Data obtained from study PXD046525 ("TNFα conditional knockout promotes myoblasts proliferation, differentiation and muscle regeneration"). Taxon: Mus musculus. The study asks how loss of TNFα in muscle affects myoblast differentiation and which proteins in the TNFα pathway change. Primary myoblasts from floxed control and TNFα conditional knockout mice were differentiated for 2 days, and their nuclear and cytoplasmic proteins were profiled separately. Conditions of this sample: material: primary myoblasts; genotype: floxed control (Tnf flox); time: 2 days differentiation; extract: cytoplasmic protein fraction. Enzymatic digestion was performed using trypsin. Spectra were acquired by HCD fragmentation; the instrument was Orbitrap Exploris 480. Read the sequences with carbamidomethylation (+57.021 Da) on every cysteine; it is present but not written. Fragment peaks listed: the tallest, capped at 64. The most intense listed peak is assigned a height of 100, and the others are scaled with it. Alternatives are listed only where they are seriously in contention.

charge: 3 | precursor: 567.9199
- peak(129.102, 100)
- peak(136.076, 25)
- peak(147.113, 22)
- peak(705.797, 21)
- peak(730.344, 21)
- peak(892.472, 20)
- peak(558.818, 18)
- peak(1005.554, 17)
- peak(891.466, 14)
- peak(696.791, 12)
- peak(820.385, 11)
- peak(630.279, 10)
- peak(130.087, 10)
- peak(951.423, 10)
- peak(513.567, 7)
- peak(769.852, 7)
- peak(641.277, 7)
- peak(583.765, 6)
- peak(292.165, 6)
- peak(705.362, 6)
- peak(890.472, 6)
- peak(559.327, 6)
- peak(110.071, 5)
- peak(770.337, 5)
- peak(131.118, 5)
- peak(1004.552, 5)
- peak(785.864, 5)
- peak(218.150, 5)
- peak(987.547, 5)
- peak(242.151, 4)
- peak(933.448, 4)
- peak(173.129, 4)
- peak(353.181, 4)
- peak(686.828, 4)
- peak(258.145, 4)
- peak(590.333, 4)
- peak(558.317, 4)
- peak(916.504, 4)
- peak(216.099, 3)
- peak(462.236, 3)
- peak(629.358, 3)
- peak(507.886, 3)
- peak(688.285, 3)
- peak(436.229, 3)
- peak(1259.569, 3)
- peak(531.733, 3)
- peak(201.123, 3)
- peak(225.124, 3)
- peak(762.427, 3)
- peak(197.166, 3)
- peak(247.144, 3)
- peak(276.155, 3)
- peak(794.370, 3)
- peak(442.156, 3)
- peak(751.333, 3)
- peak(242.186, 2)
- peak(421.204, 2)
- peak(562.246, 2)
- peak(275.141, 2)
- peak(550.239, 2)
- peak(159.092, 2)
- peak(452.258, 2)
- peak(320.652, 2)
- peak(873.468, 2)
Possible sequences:
- YKEN[+0.9840]SQMDDKWEK (98%)
Theoretical neutral mass: 1700.7352 Da | Mass error: +1.6 ppm | Cleavages seen: 11 of 12 | Protein match: Vacuolar protein sorting-associated protein 35 (Vps35, Q9EQH3) | Position in protein: 543-555 | Protein's organism: Mus musculus | Measured neutral mass: 1700.738 Da
Fragment annotation:
- peak(129.102, 100) "y1-18"
- peak(136.076, 25) "immonium Y"
- peak(147.113, 22) "y1"
- peak(705.797, 21) "y11^2"
- peak(730.344, 21) "unknown"
- peak(892.472, 20) "unknown"
- peak(558.818, 18) "unknown"
- peak(1005.554, 17) "unknown"
- peak(891.466, 14) "unknown"
- peak(696.791, 12) "y11-18^2"
- peak(820.385, 11) "y6"
- peak(630.279, 10) "unknown"
- peak(130.087, 10) "y1-17"
- peak(951.423, 10) "y7"
- peak(513.567, 7) "y12^3"
- peak(769.852, 7) "y12^2"
- peak(641.277, 7) "y10^2"
- peak(583.765, 6) "y9^2"
- peak(292.165, 6) "b2"
- peak(705.362, 6) "y5"
- peak(890.472, 6) "unknown"
- peak(559.327, 6) "unknown"
- peak(110.071, 5) "unknown"
- peak(770.337, 5) "unknown"
- peak(131.118, 5) "unknown"
- peak(1004.552, 5) "unknown"
- peak(785.864, 5) "unknown"
- peak(218.150, 5) "unknown"
- peak(987.547, 5) "unknown"
- peak(242.151, 4) "unknown"
- peak(933.448, 4) "unknown"
- peak(173.129, 4) "unknown"
- peak(353.181, 4) "y5^2"
- peak(686.828, 4) "unknown"
- peak(258.145, 4) "y2-18"
- peak(590.333, 4) "y4"
- peak(558.317, 4) "unknown"
- peak(916.504, 4) "unknown"
- peak(216.099, 3) "unknown"
- peak(462.236, 3) "y3"
- peak(629.358, 3) "unknown"
- peak(507.886, 3) "unknown"
- peak(688.285, 3) "unknown"
- peak(436.229, 3) "unknown"
- peak(1259.569, 3) "unknown"
- peak(531.733, 3) "y8-17^2"
- peak(201.123, 3) "unknown"
- peak(225.124, 3) "unknown"
- peak(762.427, 3) "unknown"
- peak(197.166, 3) "unknown"
- peak(247.144, 3) "unknown"
- peak(276.155, 3) "y2"
- peak(794.370, 3) "unknown"
- peak(442.156, 3) "unknown"
- peak(751.333, 3) "b6"
- peak(242.186, 2) "unknown"
- peak(421.204, 2) "b3"
- peak(562.246, 2) "parent-17^3"
- peak(275.141, 2) "b2-17"
- peak(550.239, 2) "unknown"
- peak(159.092, 2) "immonium W"
- peak(452.258, 2) "unknown"
- peak(320.652, 2) "unknown"
- peak(873.468, 2) "unknown"